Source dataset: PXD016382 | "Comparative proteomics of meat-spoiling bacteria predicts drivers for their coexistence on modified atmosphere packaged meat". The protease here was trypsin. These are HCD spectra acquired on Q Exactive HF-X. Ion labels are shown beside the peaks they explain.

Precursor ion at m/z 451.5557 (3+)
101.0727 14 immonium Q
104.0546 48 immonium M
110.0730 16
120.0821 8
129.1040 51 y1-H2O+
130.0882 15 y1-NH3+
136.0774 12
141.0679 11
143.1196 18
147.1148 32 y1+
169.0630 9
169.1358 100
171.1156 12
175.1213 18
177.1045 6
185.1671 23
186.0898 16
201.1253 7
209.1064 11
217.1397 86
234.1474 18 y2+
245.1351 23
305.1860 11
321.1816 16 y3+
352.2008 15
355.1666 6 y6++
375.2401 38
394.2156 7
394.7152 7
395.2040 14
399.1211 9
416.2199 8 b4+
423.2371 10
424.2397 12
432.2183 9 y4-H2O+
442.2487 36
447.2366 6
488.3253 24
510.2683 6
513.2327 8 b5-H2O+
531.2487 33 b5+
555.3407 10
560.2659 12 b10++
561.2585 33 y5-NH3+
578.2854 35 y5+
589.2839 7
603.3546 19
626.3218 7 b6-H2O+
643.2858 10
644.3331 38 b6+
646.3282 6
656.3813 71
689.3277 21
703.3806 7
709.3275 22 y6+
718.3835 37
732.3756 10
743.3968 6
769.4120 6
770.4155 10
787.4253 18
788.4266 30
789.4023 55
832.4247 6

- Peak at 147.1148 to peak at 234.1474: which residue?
  The interval measures 87.0326 and matches serine (S), residue mass 87.0320.

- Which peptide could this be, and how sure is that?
  KTADDLMQESSK
Confidence: very strong
Not ruled out: nothing close
Probable co-eluting peptide: LMTIHASK, 2+, precursor 450.76. Ions: b2+ 245.1351, y3+ 305.1860, y4+ 442.2487, y6+ 656.3813, y7+ 787.4253